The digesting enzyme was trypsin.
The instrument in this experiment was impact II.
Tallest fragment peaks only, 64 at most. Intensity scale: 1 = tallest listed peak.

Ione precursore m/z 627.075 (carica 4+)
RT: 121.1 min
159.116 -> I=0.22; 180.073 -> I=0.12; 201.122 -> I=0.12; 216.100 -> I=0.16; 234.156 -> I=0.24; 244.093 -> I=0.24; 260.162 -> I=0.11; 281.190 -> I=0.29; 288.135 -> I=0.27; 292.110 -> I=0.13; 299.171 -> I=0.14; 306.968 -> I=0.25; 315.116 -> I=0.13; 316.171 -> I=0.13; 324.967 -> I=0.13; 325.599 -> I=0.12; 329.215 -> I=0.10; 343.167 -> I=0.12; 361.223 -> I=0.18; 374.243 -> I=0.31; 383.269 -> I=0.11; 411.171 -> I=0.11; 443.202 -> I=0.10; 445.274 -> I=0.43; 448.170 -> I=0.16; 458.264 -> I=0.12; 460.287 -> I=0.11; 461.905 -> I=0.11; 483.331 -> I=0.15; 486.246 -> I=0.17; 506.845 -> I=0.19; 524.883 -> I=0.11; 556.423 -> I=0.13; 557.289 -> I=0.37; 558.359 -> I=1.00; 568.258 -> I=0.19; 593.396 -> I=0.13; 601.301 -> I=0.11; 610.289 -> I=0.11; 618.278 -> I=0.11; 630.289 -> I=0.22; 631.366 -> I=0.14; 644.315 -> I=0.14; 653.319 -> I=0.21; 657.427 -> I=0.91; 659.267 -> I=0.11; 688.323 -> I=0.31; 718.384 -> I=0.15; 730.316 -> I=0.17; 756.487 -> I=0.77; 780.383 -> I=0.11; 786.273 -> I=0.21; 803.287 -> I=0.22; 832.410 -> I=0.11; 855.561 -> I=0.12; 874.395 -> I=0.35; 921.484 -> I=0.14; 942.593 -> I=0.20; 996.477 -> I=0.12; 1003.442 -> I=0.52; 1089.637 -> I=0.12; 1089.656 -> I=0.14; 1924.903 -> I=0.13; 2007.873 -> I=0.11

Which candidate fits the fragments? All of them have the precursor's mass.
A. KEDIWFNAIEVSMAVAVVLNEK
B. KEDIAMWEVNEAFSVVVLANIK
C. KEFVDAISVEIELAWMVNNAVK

Best fit: B
Compare the matched b and y ions: 0 for A, 12 for B and 0 for C.

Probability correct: 99%
Assigned peaks: 299.171 [internal LAN]; 329.215 [y(6)++]; 374.243 [y(3)]; 445.274 [y(4)]; 486.246 [b(4)]; 557.289 [b(5)]; 558.359 [y(5)]; 657.427 [y(6)]; 688.323 [b(6)]; 756.487 [y(7)]; 855.561 [y(8)]; 874.395 [b(7)]; 942.593 [y(9)]; 1003.442 [b(8)]; 1089.656 [y(10)]